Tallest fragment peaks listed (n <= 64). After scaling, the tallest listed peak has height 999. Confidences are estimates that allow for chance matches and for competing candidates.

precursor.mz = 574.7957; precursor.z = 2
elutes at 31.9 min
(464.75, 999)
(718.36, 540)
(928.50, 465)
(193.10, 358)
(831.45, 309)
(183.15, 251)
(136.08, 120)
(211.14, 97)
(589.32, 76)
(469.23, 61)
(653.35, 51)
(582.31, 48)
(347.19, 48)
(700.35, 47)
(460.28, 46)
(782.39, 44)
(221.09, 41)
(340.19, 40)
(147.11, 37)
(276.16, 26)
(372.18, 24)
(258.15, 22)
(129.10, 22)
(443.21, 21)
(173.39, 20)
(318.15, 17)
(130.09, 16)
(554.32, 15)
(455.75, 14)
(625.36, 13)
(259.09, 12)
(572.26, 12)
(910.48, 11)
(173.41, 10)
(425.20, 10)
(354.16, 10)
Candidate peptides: {"GYPIEQ[Deamidated]LAEK": 0.99}
Mods: deamidation on Q6 | Chemical formula: C52H81N11O18 | Matched intensity: 97% | Bond coverage: 8 of 9 | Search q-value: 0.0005 | Protein match: Citrate synthase (aarA, A0A0D8FWD8) | Residues: 68-77
Fragment assignments:
ion	m/z
y1	147.11
y2	276.16
y3	347.19
y4	460.28
y5	589.32
y6	718.36
y7	831.45
y8	928.50
y8^2	464.75
b2	221.09
b3	318.15
y1-H2O	129.10
y1-NH3	130.09
y2-H2O	258.15
y6-H2O	700.35
y8-H2O	910.48
y8-H2O^2	455.75
a2	193.10
int. PI-CO	183.15
int. PI	211.14
int. EQ[Deamidated]	259.09
int. PIE	340.19
int. IEQ[Deamidated]-H2O	354.16
int. IEQ[Deamidated]	372.18
int. EQ[Deamidated]LA	443.21
int. PIEQ[Deamidated]	469.23
int. PIEQ[Deamidated]L	582.31
int. PIEQ[Deamidated]LA	653.35
imm. Y	136.08

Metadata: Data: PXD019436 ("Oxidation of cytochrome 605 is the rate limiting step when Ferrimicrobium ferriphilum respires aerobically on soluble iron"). This sample is of Ferrimicrobium acidiphilum DSM 19497 origin. The sample: run type: fraction series; strain: DSM 19497; material: cells; fraction: basic reverse phase fraction 04. Enzymatic digestion was performed using trypsin. The instrument in this experiment was Orbitrap Fusion; ions were fragmented by HCD.